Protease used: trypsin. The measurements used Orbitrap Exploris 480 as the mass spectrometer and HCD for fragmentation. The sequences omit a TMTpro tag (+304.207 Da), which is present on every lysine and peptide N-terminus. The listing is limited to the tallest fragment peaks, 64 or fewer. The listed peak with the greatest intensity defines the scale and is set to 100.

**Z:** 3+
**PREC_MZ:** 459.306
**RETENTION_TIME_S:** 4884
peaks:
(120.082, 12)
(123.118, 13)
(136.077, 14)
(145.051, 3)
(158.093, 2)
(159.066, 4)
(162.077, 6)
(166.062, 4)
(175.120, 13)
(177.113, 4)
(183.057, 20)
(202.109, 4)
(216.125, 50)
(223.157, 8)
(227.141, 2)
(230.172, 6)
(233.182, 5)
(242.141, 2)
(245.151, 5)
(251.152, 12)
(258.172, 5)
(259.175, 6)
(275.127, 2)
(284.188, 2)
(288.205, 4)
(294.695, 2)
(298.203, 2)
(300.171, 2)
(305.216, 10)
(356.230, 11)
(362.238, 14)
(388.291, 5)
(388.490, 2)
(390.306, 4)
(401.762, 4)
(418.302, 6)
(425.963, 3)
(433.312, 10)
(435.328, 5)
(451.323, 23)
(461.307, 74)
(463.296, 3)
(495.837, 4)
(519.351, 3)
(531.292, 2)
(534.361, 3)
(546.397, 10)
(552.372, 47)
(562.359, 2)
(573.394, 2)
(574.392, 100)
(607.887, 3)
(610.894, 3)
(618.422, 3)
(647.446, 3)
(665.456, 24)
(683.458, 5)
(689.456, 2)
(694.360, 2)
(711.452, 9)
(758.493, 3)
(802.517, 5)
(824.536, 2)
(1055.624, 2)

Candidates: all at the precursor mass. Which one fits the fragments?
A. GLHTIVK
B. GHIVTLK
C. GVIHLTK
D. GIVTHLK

Option C: GVIHLTK.

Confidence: 0.99
Ion assignments: 574.392 (b3), 461.307 (b2), 552.372 (y2), 665.456 (y3), 451.323 (y1), 362.238 (b1), 251.152 (internal IH), 356.230 (b4 2+), 546.397 (a3), 433.312 (a2), 305.216 (whole tag), 711.452 (b4), 223.157 (internal IH-CO), 802.517 (y4), 683.458 (a4), 401.762 (y4 2+), 647.446 (y3-H2O), 534.361 (y2-H2O), 463.296 (b6 2+), 824.536 (b5)